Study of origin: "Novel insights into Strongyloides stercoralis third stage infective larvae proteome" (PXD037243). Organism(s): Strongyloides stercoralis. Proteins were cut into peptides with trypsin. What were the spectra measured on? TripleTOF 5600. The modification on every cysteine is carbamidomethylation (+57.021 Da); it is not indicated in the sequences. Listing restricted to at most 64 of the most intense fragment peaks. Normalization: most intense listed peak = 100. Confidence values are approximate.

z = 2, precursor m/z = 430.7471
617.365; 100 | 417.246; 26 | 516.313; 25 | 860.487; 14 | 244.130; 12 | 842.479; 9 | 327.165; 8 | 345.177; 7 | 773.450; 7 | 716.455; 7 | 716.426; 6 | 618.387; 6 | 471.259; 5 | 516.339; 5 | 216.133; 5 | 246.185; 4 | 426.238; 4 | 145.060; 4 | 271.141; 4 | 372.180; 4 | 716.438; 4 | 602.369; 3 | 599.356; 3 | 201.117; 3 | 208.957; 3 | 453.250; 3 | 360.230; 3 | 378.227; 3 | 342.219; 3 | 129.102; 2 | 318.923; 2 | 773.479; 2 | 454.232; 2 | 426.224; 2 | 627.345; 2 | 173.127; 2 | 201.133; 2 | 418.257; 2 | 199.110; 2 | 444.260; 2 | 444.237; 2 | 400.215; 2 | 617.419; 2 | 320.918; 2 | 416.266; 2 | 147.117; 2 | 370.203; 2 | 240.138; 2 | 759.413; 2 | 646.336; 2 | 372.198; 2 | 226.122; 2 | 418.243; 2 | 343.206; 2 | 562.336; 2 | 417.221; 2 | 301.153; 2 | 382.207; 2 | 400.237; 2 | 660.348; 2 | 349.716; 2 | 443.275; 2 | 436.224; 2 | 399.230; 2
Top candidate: SGVTVGNVK
Est. probability: 99%
Other candidates: nothing close
Calculated monoisotopic mass: 859.4763 Da
Error: +3.8 ppm
Intensity explained: 69%
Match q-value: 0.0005
Protein match: Malate dehydrogenase (A0A0K0DVV0)
Protein positions: 171-179
Organism: Strongyloides stercoralis
Observed mass: 859.480 Da
Order not shown by the fragments: V8-K9
Fragment ions:
617.365; 100 (y6) | 417.246; 26 (y4) | 516.313; 25 (y5) | 860.487; 14 (prec) | 244.130; 12 (b3) | 842.479; 9 (unassigned) | 327.165; 8 (b4-H2O) | 345.177; 7 (b4) | 773.450; 7 (y8) | 716.455; 7 (unassigned) | 716.426; 6 (y7) | 618.387; 6 (unassigned) | 471.259; 5 (unassigned) | 516.339; 5 (unassigned) | 216.133; 5 (a3) | 246.185; 4 (y2) | 426.238; 4 (b5-H2O) | 145.060; 4 (b2) | 271.141; 4 (internal VGN) | 372.180; 4 (unassigned) | 716.438; 4 (unassigned) | 602.369; 3 (unassigned) | 599.356; 3 (y6-H2O) | 201.117; 3 (unassigned) | 208.957; 3 (unassigned) | 453.250; 3 (unassigned) | 360.230; 3 (y3) | 378.227; 3 (y8-H2O++) | 342.219; 3 (unassigned) | 129.102; 2 (y1-H2O) | 318.923; 2 (unassigned) | 773.479; 2 (unassigned) | 454.232; 2 (unassigned) | 426.224; 2 (unassigned) | 627.345; 2 (unassigned) | 173.127; 2 (unassigned) | 201.133; 2 (unassigned) | 418.257; 2 (unassigned) | 199.110; 2 (unassigned) | 444.260; 2 (unassigned) | 444.237; 2 (b5) | 400.215; 2 (y4-NH3) | 617.419; 2 (unassigned) | 320.918; 2 (unassigned) | 416.266; 2 (unassigned) | 147.117; 2 (unassigned) | 370.203; 2 (unassigned) | 240.138; 2 (unassigned) | 759.413; 2 (unassigned) | 646.336; 2 (unassigned) | 372.198; 2 (unassigned) | 226.122; 2 (b3-H2O) | 418.243; 2 (unassigned) | 343.206; 2 (unassigned) | 562.336; 2 (unassigned) | 417.221; 2 (unassigned) | 301.153; 2 (unassigned) | 382.207; 2 (unassigned) | 400.237; 2 (unassigned) | 660.348; 2 (unassigned) | 349.716; 2 (y7-H2O++) | 443.275; 2 (unassigned) | 436.224; 2 (unassigned) | 399.230; 2 (unassigned)